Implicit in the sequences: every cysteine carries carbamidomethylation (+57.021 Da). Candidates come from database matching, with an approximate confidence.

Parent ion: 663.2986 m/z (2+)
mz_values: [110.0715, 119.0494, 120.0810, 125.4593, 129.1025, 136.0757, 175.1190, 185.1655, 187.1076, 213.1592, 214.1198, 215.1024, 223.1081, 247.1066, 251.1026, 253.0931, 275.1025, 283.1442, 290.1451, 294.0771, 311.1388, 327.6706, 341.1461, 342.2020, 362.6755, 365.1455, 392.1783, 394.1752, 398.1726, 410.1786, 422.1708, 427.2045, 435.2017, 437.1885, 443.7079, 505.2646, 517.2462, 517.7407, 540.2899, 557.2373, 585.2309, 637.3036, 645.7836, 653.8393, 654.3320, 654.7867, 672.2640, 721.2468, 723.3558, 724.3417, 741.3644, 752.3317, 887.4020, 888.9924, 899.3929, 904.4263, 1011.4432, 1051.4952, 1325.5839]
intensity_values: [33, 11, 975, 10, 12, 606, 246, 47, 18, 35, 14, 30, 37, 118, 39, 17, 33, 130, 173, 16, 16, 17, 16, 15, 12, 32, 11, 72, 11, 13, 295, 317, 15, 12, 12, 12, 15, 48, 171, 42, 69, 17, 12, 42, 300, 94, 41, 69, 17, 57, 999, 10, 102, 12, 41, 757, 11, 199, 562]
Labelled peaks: 110.0715 -> Imm-H | 120.0810 -> Imm-F | 136.0757 -> Imm-Y | 175.1190 -> y1 | 223.1081 -> int(YS-28) | 247.1066 -> a2 | 251.1026 -> int(YS) | 253.0931 -> int(HD) | 275.1025 -> b2 | 283.1442 -> int(YF-28) | 290.1451 -> y2 | 311.1388 -> int(YF) | 327.6706 -> y5^2+ | 362.6755 -> y6-17^2+ | 365.1455 -> int(YSN) | 394.1752 -> a3 | 398.1726 -> int(FYS) | 410.1786 -> y3-17 | 422.1708 -> b3 | 427.2045 -> y3 | 443.7079 -> y7-18^2+ | 517.2462 -> y8-18^2+ | 517.7407 -> y8-17^2+ | 540.2899 -> y4 | 557.2373 -> a4 | 585.2309 -> b4 | 637.3036 -> y5-17 | 654.3320 -> y5 | 654.7867 -> p-17^2+ | 672.2640 -> b5 | 723.3558 -> y6-18 | 724.3417 -> y6-17 | 741.3644 -> y6 | 887.4020 -> y7-17 | 899.3929 -> b7 | 904.4263 -> y7 | 1051.4952 -> y8 | 1325.5839 -> p
Putative peptide: (pyro)-QYFYSNLHDR
Confidence in the match: 99%
Could also be: n/a
Mods: cyclisation to pyroglutamate on the N-terminus
Precursor error: -0.8 ppm
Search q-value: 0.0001

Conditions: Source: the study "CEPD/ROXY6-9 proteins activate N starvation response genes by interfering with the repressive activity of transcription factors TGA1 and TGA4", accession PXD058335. The sample is from Arabidopsis thaliana. The sample: strain: Col-0; material: root; treatment: biotin 150 µM, 1 h; extract: streptavidin pull-down of biotinylated proteins. Digestion was done with trypsin. Run on Q Exactive HF. Fragment m/z values are singly charged equivalents where a charge could be assigned, and as recorded otherwise.